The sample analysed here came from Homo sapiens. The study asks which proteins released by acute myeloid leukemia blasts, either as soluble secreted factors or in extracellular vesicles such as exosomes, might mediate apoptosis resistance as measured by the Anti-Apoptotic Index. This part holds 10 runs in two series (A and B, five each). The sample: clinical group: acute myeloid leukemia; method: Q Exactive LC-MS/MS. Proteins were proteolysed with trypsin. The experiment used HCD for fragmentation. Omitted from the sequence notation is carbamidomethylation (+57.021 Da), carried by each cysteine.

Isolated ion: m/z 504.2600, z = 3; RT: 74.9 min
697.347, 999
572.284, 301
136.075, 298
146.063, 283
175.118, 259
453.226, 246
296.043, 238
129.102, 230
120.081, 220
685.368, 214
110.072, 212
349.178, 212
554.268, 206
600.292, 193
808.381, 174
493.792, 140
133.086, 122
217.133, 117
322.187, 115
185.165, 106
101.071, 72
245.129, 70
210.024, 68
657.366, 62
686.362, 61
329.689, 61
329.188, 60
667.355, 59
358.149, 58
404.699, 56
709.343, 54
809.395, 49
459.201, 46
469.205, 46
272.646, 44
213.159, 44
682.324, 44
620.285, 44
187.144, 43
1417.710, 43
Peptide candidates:
#1 YGHTLIQPFMFR isolated at M+1 | 0.90
Modified residues: none
Monoisotopic mass: 1508.7598 Da
Bond coverage: 9 of 11
Source protein: Myeloperoxidase (MPO, P05164)
Location: 500-511
Observed mass: 1509.758 Da (M+1 peak)
Matched peaks: {"101.071": "Q immonium", "110.072": "H immonium", "120.081": "F immonium", "136.075": "Y immonium", "175.118": "y1", "217.133": "int PF-CO", "245.129": "int PF", "322.187": "y2", "349.178": "y5++", "358.149": "b3", "404.699": "y6-NH3++", "453.226": "y3", "459.201": "b4", "554.268": "b5-H2O", "572.284": "b5", "600.292": "y4", "657.366": "a6", "667.355": "b6-H2O", "685.368": "b6", "697.347": "y5", "808.381": "y6-NH3"}